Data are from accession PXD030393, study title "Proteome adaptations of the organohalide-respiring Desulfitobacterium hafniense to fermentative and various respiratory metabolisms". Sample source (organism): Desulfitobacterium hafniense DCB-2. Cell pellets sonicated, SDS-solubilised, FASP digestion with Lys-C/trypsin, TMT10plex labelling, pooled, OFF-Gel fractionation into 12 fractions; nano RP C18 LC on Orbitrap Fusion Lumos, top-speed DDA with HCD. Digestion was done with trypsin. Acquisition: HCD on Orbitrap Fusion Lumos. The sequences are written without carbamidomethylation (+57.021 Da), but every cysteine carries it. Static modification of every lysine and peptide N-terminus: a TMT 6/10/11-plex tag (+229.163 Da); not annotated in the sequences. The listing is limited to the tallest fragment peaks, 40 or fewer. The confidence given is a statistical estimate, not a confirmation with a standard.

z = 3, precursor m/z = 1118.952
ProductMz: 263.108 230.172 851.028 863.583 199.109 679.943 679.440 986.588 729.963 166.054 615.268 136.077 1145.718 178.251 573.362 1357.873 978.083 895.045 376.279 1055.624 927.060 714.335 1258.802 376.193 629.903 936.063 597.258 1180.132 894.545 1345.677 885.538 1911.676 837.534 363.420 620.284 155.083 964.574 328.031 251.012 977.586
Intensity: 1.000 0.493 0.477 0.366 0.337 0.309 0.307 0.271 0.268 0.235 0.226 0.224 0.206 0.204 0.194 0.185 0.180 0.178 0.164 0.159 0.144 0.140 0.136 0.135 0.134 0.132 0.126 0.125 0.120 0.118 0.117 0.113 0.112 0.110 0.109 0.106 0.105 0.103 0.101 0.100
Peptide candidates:
  YLKPGQLVTLESTTYPGTTEEVILPM[Oxidation]: fairly confident
PTMs: oxidation on M26
Elemental formula: C147[13C]8H250N30[15N]2O47S
From protein: Nucleotide sugar dehydrogenase (Dhaf_4504, B8FWK7)
Protein positions: 133-158
Species: Desulfitobacterium hafniense
Observed mass: 3353.834 Da
Cleavage: one end was not made by the enzyme
Stretches of unproven order: Y1-K3, P4-Q6, L10-E11, T13-I23
Peak identities: 136.077 [imm(Y)] | 155.083 [int(PG)] | 166.054 [y1] | 199.109 [y2-CH4SO] | 230.172 [intact tag] | 263.108 [y2] | 376.193 [y3] | 573.362 [b6 2+] | 615.268 [int(PGTTEE)] | 629.903 [b7 2+] | 679.440 [b8 2+] | 679.943 [b8 2+ iso1] | 729.963 [b9 2+] | 851.028 [b11 2+] | 863.583 [b3] | 885.538 [b12-H2O 2+] | 894.545 [b12 2+] | 895.045 [b12 2+ iso1] | 936.063 [b13-H2O 2+] | 986.588 [b14-H2O 2+] | 1145.718 [b6] | 1258.802 [b7] | 1357.873 [b8]